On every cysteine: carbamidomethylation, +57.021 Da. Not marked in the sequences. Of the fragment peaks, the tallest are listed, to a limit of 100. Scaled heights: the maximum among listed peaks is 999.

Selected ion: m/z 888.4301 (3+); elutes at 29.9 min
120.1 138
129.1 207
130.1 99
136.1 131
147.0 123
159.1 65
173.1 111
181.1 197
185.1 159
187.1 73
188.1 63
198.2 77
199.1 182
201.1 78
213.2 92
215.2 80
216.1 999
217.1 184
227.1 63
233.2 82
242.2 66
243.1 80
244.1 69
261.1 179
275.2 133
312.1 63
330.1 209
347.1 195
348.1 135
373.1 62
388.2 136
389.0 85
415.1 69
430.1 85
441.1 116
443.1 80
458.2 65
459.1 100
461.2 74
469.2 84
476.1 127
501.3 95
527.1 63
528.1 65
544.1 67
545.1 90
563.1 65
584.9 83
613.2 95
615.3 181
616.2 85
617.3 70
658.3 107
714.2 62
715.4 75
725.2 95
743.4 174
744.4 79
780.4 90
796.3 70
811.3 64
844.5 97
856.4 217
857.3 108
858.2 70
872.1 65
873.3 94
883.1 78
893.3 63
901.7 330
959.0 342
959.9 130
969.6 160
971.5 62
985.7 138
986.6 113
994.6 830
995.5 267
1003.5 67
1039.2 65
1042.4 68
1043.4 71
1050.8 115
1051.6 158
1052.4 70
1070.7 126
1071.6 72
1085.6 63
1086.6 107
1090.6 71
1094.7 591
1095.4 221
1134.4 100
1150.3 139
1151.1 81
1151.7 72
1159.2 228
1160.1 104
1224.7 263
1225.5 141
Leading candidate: SQMESIADNEEDDETLLQNILKK - secure
Matched intensity: 50% | Protein: IP09819p (Dmel\CG15602, Q4QQ70) | Residues: 235-257 | Precursor neutral mass: 2662.268 Da
Fragment matches:
129.1 y1-H2O
147.0 y1
216.1 b2
275.2 y2
330.1 b3-NH3
347.1 b3
388.2 y3
458.2 b4-H2O
459.1 b4-NH3
476.1 b4
501.3 y4
563.1 b5
615.3 y5
616.2 y5 iso1
658.3 y11++ or b6-H2O
715.4 y12++
743.4 y6
744.4 y6 iso1
780.4 y13++
844.5 y14++
856.4 y7
857.3 y7 iso1
901.7 y15++
959.0 y16++
969.6 y8
994.6 y17++
1070.7 y9
1071.6 y9 iso1
1094.7 y19++
1159.2 y20++
1224.7 y21++

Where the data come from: Species listed for the study: Drosophila melanogaster and Homo sapiens. Sample conditions: strain: S2. Enzyme: trypsin. Instrument: Orbitrap Fusion. The fragment scans are low resolution (about ±0.5 m/z).